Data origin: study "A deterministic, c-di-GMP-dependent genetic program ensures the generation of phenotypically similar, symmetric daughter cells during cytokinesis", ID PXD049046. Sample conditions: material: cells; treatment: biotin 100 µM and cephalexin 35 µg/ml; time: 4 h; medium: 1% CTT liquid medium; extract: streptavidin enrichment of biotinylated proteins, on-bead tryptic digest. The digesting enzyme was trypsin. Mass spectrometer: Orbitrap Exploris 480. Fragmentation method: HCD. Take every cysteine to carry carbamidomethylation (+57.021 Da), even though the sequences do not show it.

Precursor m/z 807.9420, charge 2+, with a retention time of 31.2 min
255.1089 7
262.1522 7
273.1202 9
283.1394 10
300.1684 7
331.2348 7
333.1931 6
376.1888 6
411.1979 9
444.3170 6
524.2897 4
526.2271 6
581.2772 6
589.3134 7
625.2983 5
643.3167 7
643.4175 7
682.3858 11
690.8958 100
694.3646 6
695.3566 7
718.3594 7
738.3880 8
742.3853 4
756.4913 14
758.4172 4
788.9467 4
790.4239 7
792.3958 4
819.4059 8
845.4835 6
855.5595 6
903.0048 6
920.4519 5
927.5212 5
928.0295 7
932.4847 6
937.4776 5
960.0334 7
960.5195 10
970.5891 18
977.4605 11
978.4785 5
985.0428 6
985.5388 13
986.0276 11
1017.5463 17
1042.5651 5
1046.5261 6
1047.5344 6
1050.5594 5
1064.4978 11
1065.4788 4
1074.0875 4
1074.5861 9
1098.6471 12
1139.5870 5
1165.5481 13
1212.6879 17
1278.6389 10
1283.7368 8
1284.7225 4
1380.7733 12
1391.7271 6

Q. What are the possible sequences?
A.
1. AYPANQDVLAQLIAK (prob. 0.99)

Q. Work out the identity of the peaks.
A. 331.2348: y(3) +IAK; 444.3170: y(4) +L; 643.4175: y(6) +AQ; 756.4913: y(7) +L; 855.5595: y(8) +V; 970.5891: y(9) +D; 1098.6471: y(10) +Q; 1212.6879: y(11) +N; 1283.7368: y(12) +A; 1380.7733: y(13) +P; 690.8958: y(13)²⁺; 682.3858: y(13)-NH3²⁺; 283.1394: internal PAN; 411.1979: internal PANQ; 526.2271: internal PANQD

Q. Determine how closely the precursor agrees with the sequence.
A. Theoretical m/z = 807.9461, thus error = -5.1 ppm.

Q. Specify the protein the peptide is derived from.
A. Zn-dependent oligopeptidase (HNV28_04235, A0A7Y4IEW6), residues 268 to 282.